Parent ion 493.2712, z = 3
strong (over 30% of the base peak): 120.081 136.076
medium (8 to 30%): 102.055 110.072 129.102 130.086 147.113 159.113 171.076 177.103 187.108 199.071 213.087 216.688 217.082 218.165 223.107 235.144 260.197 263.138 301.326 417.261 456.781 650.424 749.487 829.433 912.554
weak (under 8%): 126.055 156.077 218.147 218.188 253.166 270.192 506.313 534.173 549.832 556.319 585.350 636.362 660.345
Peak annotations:
mz,ion
136.076,imm(Y)
129.102,y1-H2O
147.113,y1
650.424,y5
159.113,int SV-CO
102.055,a1
130.086,y1-NH3
235.144,int VY-CO
912.554,y7
749.487,y6
456.781,y7++
199.071,b2-H2O
260.197,y2
187.108,int SV
217.082,b2
263.138,int VY
549.832,y9++
506.313,y8++
Match: ESYSVYVYKVLK, 99%
Modifications: none | Calculated mass: 1476.7864 Da | Precursor error: +3.6 ppm | Intensity explained: 57% | Bonds covered: 8 of 11 | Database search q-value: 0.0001 | Observed mass: 1476.792 Da | Residues whose order the peaks leave open: E1-S2, Y8-V10

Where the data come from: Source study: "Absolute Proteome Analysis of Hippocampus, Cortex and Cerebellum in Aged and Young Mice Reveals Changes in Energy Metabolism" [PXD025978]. Sample origin: Mus musculus. The sample: strain: C57BL/10J; extract: SDS lysate, MED FASP LysC and trypsin digest. Protease for the digest: trypsin. Mass spectrometer Q Exactive HF, fragmentation HCD.